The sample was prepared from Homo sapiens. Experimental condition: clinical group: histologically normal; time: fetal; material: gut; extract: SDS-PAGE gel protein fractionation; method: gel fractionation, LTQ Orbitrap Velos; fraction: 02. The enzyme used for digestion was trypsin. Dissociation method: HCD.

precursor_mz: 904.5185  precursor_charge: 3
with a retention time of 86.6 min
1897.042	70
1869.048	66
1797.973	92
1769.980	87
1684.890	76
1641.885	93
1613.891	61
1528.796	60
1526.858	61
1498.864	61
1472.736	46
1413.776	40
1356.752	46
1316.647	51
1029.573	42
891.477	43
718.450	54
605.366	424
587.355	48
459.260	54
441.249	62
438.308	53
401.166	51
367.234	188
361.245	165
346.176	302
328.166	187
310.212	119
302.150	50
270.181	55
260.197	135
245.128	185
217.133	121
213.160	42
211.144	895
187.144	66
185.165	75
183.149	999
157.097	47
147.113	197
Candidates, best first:
1. PLVGVN[Deamidated]GLDVTSLRPFDLVIPFTIK	probable
Modified residues: deamidation on N6
Formula: C128H207N29O35
Calculated mass: 2710.5309 Da
Error: +1.0 ppm
Share of listed intensity explained: 79%
Bonds covered: 9 of 24
Protein match: Filamin-A (FLNA, P21333)
Position in protein: 1776-1800
Precursor neutral mass: 2710.534 Da
What each peak is: 147.113: y1, 157.097: VG internal, 183.149: a2, 185.165: LV-CO internal, 211.144: b2, 213.160: LV internal, 217.133: PF-CO internal, 245.128: PF internal, 260.197: y2, 270.181: LVG internal, 310.212: b3, 328.166: PFT-H2O internal, 346.176: PFT internal, 361.245: y3, 367.234: b4, 401.166: N[Deamidated]GLD internal, 459.260: IPFT internal, 587.355: y5-H2O, 605.366: y5, 718.450: y6, 891.477: b17 2+